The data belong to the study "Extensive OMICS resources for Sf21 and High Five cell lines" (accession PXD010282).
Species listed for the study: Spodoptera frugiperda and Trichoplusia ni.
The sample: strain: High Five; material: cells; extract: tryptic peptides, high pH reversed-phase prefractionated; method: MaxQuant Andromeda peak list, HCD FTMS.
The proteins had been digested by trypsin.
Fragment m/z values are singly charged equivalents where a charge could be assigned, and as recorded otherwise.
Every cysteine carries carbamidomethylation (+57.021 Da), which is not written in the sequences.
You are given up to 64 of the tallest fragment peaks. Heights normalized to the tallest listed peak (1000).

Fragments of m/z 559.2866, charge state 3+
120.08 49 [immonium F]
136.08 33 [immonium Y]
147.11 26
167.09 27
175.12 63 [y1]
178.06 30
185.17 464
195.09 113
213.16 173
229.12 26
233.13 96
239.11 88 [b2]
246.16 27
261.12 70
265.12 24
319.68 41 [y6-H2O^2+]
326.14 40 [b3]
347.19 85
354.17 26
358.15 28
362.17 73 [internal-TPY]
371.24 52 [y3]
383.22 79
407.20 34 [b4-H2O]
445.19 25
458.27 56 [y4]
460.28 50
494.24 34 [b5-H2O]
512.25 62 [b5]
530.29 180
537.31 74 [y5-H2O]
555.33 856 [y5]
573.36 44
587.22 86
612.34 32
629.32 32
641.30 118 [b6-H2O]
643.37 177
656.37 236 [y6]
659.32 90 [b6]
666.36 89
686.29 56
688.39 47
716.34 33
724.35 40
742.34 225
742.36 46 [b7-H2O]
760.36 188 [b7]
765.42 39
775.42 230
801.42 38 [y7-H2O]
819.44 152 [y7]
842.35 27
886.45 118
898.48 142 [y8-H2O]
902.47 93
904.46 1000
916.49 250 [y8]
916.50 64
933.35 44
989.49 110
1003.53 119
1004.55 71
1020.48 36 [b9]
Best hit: THSVSFTPYTPSPVR
Confidence in the match: 0.99
Modified residues: none
Mass error: +0.8 ppm
Share of listed intensity explained: 40%
Backbone bonds with an ion: 11 of 14